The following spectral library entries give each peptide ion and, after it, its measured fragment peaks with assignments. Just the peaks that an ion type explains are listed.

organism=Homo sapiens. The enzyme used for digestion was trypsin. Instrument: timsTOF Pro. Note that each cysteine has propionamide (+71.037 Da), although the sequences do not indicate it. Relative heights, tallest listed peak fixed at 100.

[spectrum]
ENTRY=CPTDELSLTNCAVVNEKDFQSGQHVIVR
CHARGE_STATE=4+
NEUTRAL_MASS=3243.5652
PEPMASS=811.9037
Mass;Height %;annotation
314.137;10.20;int PTD
358.163;13.11;int DEL
373.154;31.05;b3
387.272;14.89;y3
443.181;14.99;int PTDE
486.342;17.63;y4
556.262;14.61;int PTDEL
585.970;10.24;y15+++
617.225;28.76;b5
623.403;17.02;y5
642.674;18.09;y17+++
643.293;25.37;int PTDELS
700.696;15.98;y18+++
707.393;13.62;y12++
730.310;48.49;b6
738.713;23.07;y19+++
751.460;16.16;y6
771.908;10.95;y13++
799.330;25.66;b7-H2O
817.335;43.55;b7
828.925;32.01;y14++
839.098;21.34;y22+++
878.459;100.00;y15++
895.504;22.08;y8
896.510;23.30;y8 13C
912.406;16.31;b8-H2O
919.484;11.09;y16-NH3++
927.995;52.00;y16++
930.418;30.93;b8
955.001;11.47;y17-NH3++
963.520;20.58;y17++
964.016;38.11;y17++ 13C
1013.453;20.96;b9-H2O
1031.467;15.55;b9
1107.552;25.90;y19++
1145.511;15.09;b10
1285.668;15.37;y11
Estimated probability: 98%

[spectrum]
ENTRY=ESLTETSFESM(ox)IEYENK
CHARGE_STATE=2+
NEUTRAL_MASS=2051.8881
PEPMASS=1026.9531
Mass;Height %;annotation
390.199;70.05;y3
431.220;18.22;b4
532.263;22.68;a5
542.242;40.58;b5-H2O
553.259;68.58;y4
560.255;19.88;b5
643.296;29.31;b6-H2O
682.304;100.00;y5
730.318;20.87;b7-H2O
748.329;22.02;b7
795.384;61.96;y6
862.378;31.31;y14++
942.420;15.07;y7
953.916;19.88;y16-NH3++
1017.958;17.22;p-H2O++
1018.450;84.76;p-NH3++
1024.448;23.02;b9
1158.497;42.38;y9
1258.515;19.21;b11
1305.555;32.28;y10
1493.646;20.54;y12
Estimated probability: 99%

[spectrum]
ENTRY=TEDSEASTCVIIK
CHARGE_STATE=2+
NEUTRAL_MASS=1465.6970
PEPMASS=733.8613
Mass;Height %;annotation
231.099;10.05;b2
260.198;4.71;y2
270.108;5.85;int SEA-H2O
288.119;7.62;int SEA
314.099;8.92;int EDS-H2O
332.107;7.03;int EDS
346.128;49.66;b3
373.283;14.00;y3
403.146;8.87;int DSEA
415.146;12.79;b4-H2O
433.157;15.11;b4
472.347;7.17;y4
534.208;8.87;a5
544.190;25.51;b5-H2O
562.197;27.42;b5
609.804;6.27;y11-H2O++
615.225;26.49;b6-H2O
633.235;29.22;b6
646.399;29.32;y5
702.259;12.71;b7-H2O
724.850;17.31;p-H2O++
747.446;40.89;y6
834.476;100.00;y7
905.511;90.58;y8
1034.556;37.01;y9
1121.585;37.43;y10
1218.602;6.67;y11-H2O
1236.612;68.21;y11
1348.615;5.70;y12-NH3
Estimated probability: 99%

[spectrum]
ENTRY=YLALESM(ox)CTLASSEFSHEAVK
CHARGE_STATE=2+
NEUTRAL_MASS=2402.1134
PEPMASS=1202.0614
Mass;Height %;annotation
317.220;84.07;y3
446.260;100.00;y4
583.315;24.77;y5
670.349;83.15;y6
677.362;39.81;b6
824.374;53.99;b7
998.413;83.15;b8
1031.988;62.81;y19-CH4SO++
1033.489;97.34;y9
1064.000;65.47;y19++
1102.510;47.80;y10-H2O
1120.519;63.73;y10
1120.538;46.01;y20++
1129.010;47.80;b20++
1174.549;57.53;y11-NH3
1193.551;100.00;p-NH3++
1286.623;26.54;y12-H2O
1304.642;74.33;y12
Estimated probability: 99%